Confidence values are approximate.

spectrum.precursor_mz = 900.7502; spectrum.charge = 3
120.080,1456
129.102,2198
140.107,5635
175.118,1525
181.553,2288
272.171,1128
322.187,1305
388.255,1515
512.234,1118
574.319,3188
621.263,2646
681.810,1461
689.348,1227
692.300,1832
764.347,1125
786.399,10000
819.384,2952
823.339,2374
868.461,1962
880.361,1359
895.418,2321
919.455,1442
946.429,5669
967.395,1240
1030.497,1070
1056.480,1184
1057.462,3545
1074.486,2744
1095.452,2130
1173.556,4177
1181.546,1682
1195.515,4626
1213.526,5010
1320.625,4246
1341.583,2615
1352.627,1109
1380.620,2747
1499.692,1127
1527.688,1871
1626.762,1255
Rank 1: ARDYDAMGSQTK(prop)FVQC(cam)PDGELQK [90%]
Mods: propionylation on K12 and carbamidomethylation on C16
Chemical formula: C114H178N32O40S2
Share of listed intensity explained: 64%
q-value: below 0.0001
Source protein: RuvB-like 2 (RUVBL2, Q9Y230)
Protein positions: 212-234
Neutral mass: 2699.229 Da
Peak assignments:
  786.399 y7
  946.429 y8
  1320.625 y11
  1173.556 y10
  1057.462 y9-NH3
  574.319 y5
  1380.620 b12
  1074.486 y9
  621.263 b5
  823.339 b7
  129.102 y1-H2O
  1095.452 b10
  1527.688 b13
  692.300 b6
  388.255 y3
  681.810 b12-H2O++
  120.080 imm F
  880.361 b8
  1626.762 b14
  967.395 b9
  689.348 y6
  1056.480 y9-H2O
  1499.692 a13
  764.347 b13++
  512.234 internal PDGEL
  1352.627 a12

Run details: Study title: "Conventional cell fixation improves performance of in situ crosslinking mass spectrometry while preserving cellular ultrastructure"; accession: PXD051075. The study's record names Escherichia coli and Homo sapiens. Experimental condition: strain: A549; material: cells; treatment: 4% formaldehyde fixation; dose: 1 mM labeling reagent; time: 30 min labeling; medium: Ham's F-12K with 10% FBS. Proteins were subjected to digestion with trypsin. Fragment spectra were generated by HCD and measured on Orbitrap Eclipse.